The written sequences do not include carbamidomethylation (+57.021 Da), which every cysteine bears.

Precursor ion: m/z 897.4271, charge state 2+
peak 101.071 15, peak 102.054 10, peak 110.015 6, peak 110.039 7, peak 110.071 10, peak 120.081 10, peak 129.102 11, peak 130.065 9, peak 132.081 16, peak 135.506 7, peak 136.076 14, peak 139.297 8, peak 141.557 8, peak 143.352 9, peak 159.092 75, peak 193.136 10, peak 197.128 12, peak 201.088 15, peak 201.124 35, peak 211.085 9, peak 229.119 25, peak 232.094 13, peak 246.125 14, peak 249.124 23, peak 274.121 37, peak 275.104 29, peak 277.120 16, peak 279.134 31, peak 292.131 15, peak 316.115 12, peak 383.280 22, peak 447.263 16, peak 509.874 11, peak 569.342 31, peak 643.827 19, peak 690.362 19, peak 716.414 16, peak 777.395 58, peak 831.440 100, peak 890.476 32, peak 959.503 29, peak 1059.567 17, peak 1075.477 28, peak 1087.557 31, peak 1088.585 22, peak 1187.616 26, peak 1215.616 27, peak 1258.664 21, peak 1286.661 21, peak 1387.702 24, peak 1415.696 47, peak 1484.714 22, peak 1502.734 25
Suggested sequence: RLIGEFDQQQAESWS (99%)
PTMs: none
Matched intensity: 59%
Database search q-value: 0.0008
Organism: Homo sapiens
Neutral mass: 1792.840 Da
Ions assigned: 101.071 is immonium Q | 102.054 is immonium E | 120.081 is immonium F | 159.092 is immonium W | 201.088 is int(AE) | 249.124 is int(EF-CO) | 274.121 is y2-H2O+ | 277.120 is int(EF) | 292.131 is y2+ | 383.280 is b3+ | 569.342 is b5+ | 643.827 is b11++ | 716.414 is b6+ | 831.440 is b7+ | 959.503 is b8+ | 1059.567 is a9+ | 1087.557 is b9+ | 1187.616 is a10+ | 1215.616 is b10+ | 1258.664 is a11+ | 1286.661 is b11+ | 1387.702 is a12+ | 1415.696 is b12+ | 1484.714 is b13-H2O+ | 1502.734 is b13+

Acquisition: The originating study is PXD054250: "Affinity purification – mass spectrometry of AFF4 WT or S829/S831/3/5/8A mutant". The sample was prepared from Homo sapiens. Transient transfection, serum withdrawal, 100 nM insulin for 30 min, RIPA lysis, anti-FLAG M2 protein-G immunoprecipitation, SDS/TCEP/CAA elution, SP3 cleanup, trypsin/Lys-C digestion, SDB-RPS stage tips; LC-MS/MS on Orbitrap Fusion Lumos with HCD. Sample details: strain: HEK293T; material: cells; treatment: insulin; dose: 100 nM; time: 30 min; extract: anti-FLAG immunoprecipitation. The protease here was trypsin. Note that the instrument was Orbitrap Fusion Lumos. Fragment peaks have been charge-reduced to 1+ wherever their charge could be determined.